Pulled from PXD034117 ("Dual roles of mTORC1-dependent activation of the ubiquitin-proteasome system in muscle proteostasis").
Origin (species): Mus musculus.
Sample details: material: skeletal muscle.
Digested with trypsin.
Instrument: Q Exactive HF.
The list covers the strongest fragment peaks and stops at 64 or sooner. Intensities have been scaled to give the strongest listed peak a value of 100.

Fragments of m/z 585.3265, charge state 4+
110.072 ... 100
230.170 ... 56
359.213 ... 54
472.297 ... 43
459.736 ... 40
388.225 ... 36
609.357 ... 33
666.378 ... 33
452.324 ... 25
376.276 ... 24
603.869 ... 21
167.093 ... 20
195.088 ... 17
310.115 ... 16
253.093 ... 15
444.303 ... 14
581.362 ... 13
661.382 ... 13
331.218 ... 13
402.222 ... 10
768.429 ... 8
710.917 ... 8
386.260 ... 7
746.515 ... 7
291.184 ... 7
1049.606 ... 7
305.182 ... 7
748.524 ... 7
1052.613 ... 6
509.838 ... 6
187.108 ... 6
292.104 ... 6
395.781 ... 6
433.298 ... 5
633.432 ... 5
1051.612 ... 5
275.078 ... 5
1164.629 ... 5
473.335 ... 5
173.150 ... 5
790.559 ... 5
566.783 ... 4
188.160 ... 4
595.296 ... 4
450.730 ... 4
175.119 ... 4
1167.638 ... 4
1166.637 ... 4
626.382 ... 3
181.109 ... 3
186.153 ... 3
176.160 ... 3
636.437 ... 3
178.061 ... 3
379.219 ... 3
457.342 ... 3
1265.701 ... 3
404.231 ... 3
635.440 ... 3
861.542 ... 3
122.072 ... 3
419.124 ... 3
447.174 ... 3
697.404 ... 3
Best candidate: (tmt)-EIHGHDVDGMDLGK(tmt)K(tmt) [99%]
Calculated monoisotopic mass: 2337.2720 Da; Mass error: +2.1 ppm; Intensity explained: 77%; Bond coverage: 13 of 14; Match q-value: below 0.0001; Organism: Mus musculus; Residues the ladder does not order: G13-K14
Assignments:
110.072 ... 100 <immonium H>
230.170 ... 56 <whole tag>
359.213 ... 54 <b1>
472.297 ... 43 <b2>
459.736 ... 40 <b6²⁺>
388.225 ... 36 <?>
609.357 ... 33 <b3>
666.378 ... 33 <b4>
452.324 ... 25 <y4²⁺>
376.276 ... 24 <y1>
603.869 ... 21 <y7²⁺>
167.093 ... 20 <int. HG-CO>
195.088 ... 17 <int. HG>
310.115 ... 16 <int. GHD>
253.093 ... 15 <int. HD>
444.303 ... 14 <a2>
581.362 ... 13 <a3>
661.382 ... 13 <y8²⁺>
331.218 ... 13 <a1>
402.222 ... 10 <b5²⁺>
768.429 ... 8 <y10²⁺>
710.917 ... 8 <y9²⁺>
386.260 ... 7 <?>
746.515 ... 7 <?>
291.184 ... 7 <?>
1049.606 ... 7 <?>
305.182 ... 7 <b3²⁺>
748.524 ... 7 <?>
1052.613 ... 6 <?>
509.838 ... 6 <y5²⁺>
187.108 ... 6 <?>
292.104 ... 6 <?>
395.781 ... 6 <y3²⁺>
433.298 ... 5 <?>
633.432 ... 5 <?>
1051.612 ... 5 <?>
275.078 ... 5 <?>
1164.629 ... 5 <?>
473.335 ... 5 <?>
173.150 ... 5 <?>
790.559 ... 5 <y3>
566.783 ... 4 <b8²⁺>
188.160 ... 4 <?>
595.296 ... 4 <b9²⁺>
450.730 ... 4 <b6-H2O²⁺>
175.119 ... 4 <?>
1167.638 ... 4 <?>
1166.637 ... 4 <?>
626.382 ... 3 <?>
181.109 ... 3 <?>
186.153 ... 3 <?>
176.160 ... 3 <?>
636.437 ... 3 <?>
178.061 ... 3 <?>
379.219 ... 3 <?>
457.342 ... 3 <?>
1265.701 ... 3 <?>
404.231 ... 3 <?>
635.440 ... 3 <?>
861.542 ... 3 <?>
122.072 ... 3 <?>
419.124 ... 3 <int. DGMD>
447.174 ... 3 <int. HGHD>
697.404 ... 3 <?>